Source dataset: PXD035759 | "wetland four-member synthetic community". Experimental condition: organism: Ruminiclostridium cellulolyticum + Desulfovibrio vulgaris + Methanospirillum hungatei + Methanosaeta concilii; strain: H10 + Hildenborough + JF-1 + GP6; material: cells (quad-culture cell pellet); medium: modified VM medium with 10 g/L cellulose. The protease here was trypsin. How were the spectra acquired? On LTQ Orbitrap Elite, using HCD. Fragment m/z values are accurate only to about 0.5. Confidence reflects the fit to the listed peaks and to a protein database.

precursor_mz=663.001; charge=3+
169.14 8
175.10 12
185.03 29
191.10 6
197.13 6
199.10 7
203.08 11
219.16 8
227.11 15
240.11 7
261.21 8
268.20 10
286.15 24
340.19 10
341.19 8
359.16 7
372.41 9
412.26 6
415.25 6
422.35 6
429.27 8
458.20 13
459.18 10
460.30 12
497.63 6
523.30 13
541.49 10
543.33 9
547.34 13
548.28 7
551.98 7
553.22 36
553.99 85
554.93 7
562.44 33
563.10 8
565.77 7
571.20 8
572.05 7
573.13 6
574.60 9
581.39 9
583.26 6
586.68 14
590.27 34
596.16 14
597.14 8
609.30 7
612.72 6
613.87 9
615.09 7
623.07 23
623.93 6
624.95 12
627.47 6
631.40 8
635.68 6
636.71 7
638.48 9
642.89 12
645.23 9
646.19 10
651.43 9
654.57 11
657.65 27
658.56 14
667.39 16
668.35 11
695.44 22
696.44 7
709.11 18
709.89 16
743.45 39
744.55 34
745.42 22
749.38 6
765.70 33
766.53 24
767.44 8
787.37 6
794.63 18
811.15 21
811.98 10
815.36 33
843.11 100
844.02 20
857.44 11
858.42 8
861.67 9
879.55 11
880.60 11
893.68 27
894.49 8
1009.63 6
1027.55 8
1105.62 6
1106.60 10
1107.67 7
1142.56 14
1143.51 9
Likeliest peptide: DDKVLTSFSHNPVSPSTR (high, 99%)
Theoretical neutral mass: 1985.9807 Da
Share of listed intensity explained: 24%
Bond coverage: 11 of 17
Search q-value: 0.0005
Species: Ruminiclostridium cellulolyticum
Precursor neutral mass: 1985.981 Da
Residues whose order the peaks leave open: D2-K3, T6-F8, S9-H10, P15-T17
Fragment assignments:
y1	175.10
a2	203.08
b5++	286.15
b3	359.16
y7++	372.41
y8++	429.27
b4	458.20
y4	460.30
y10++	541.49
y5	547.34
b5-H2O	553.22
b5	571.20
b11++	623.07
y17+++	624.95
y6	646.19
y13++	709.11
y7	743.45
y14++	765.70
y15++	815.36
y8	857.44